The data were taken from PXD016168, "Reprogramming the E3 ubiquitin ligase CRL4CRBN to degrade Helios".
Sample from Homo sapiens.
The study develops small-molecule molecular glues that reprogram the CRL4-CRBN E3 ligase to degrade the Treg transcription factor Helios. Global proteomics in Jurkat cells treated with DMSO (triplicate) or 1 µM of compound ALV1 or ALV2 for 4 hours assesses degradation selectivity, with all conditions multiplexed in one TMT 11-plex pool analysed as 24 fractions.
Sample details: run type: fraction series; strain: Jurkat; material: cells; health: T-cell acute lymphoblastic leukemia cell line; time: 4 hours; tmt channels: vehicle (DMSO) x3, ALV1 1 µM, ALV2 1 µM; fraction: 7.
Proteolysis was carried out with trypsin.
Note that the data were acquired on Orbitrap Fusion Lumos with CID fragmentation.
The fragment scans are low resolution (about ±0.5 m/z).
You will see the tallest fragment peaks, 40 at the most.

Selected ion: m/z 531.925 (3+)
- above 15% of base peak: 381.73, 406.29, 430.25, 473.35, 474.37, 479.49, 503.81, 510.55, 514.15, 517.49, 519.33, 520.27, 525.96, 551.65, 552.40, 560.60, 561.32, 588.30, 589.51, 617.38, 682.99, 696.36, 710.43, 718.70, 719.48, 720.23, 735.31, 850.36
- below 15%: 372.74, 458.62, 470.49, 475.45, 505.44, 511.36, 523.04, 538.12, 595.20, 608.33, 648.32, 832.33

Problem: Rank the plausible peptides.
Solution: [+229.1629]-WGDRDSEGTWR (very high, 99%)

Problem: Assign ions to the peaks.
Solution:
372.74,b4++
430.25,b5++
473.35,b2
503.81,y8++
519.33,y4
525.96,parent-H2O+++
561.32,y9++
588.30,b3
608.33,b9-H2O++
617.38,b9++
648.32,y5
710.43,b10++
735.31,y6
850.36,y7

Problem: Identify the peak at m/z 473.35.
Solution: m/z 473.35 is labelled b2, which refers to the first 2 residues (WG), charge 1+.

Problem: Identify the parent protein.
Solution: Eukaryotic translation initiation factor 3 subunit A (EIF3A, Q14152), residues 890 to 900.